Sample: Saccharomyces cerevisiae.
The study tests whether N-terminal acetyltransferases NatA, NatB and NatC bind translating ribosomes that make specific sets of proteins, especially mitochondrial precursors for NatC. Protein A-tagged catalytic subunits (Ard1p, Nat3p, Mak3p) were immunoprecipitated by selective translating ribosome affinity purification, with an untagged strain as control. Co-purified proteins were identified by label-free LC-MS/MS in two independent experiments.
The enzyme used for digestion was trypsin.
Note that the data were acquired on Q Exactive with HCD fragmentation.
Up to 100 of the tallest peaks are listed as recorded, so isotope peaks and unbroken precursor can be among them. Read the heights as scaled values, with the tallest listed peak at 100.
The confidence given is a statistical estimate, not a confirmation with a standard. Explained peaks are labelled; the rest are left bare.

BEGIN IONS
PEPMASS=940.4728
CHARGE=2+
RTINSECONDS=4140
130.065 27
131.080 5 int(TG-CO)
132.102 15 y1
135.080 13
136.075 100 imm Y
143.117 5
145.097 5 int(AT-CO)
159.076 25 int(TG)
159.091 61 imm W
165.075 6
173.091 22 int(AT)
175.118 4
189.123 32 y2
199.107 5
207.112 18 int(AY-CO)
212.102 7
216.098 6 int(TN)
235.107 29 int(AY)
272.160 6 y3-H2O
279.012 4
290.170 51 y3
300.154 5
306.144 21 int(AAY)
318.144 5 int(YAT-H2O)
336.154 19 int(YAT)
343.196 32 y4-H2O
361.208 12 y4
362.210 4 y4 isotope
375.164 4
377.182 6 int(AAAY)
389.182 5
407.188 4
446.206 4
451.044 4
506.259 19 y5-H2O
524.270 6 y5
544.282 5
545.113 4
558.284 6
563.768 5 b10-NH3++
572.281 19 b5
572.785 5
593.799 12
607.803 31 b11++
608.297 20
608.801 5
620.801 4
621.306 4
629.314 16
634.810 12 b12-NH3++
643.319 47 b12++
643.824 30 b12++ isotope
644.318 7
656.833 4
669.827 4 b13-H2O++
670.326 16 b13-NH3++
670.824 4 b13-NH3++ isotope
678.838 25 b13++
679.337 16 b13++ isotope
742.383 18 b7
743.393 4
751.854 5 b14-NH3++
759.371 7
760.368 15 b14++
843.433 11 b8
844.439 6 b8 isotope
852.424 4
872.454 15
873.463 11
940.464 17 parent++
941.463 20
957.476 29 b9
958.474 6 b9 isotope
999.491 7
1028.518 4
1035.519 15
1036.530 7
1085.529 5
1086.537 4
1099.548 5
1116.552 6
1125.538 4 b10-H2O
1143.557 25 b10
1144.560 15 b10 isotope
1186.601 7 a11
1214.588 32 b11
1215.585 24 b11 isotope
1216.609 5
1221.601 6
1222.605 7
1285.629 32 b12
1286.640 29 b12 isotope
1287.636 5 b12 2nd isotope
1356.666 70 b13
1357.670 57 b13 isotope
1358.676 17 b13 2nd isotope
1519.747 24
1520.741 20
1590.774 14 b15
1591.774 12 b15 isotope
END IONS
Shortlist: {"YGITHGLTNWAAAYATGL": 0.99}
Chemical formula: C87H126N22O25
Calculated mass: 1878.9264 Da
Precursor error: +2.4 ppm
Cleavages seen: 12 of 17
Protein match: Large ribosomal subunit protein uL18 (RPL5, P26321)
Protein positions: 86-103
Protein's organism: Saccharomyces cerevisiae
Termini: one end was not made by the enzyme
Stretches of unproven order: Y1-H5, G6-L7